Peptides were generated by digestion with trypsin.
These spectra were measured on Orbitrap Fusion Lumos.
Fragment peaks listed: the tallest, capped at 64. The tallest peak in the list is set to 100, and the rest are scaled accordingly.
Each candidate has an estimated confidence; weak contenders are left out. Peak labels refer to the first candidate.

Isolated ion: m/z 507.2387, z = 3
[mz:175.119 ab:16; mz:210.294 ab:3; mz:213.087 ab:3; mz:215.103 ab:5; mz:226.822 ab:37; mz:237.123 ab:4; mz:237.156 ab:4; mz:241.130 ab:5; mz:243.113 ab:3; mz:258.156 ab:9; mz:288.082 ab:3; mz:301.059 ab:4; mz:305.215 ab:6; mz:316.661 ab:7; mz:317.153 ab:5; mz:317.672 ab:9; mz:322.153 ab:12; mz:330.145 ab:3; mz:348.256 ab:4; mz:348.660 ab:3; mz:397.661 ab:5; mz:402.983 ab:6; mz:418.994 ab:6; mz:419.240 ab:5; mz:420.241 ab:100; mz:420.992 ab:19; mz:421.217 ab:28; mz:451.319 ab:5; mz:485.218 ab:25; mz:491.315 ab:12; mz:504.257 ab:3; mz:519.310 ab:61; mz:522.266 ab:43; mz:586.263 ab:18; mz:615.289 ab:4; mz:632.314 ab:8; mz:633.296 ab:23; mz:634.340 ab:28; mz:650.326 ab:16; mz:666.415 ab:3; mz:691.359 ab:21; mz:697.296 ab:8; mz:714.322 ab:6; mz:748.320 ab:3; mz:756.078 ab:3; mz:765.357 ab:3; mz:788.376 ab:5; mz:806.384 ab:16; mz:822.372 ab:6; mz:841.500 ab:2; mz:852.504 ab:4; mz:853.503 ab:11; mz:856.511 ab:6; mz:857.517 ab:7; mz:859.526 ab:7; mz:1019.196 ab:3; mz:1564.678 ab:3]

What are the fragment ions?
175.119 is y1, 215.103 is internal VD, 243.113 is y3 2+, 258.156 is y2-CH4SO, 288.082 is internal DGD, 305.215 is tag ion, 322.153 is y2, 348.660 is y5-H2O 2+, 420.241 is b1, 421.217 is y3-CH4SO, 485.218 is y3, 491.315 is a2, 519.310 is b2, 522.266 is y4-CH4SO, 586.263 is y4, 634.340 is b3, 650.326 is y5-CH4SO, 691.359 is b4, 697.296 is y5-NH3, 714.322 is y5, 765.357 is y6-CH4SO, 788.376 is b5-H2O, 806.384 is b5, 822.372 is y7-CH4SO

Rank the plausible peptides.
(+304.21)-DVDGDQTYM(+15.99)R - firm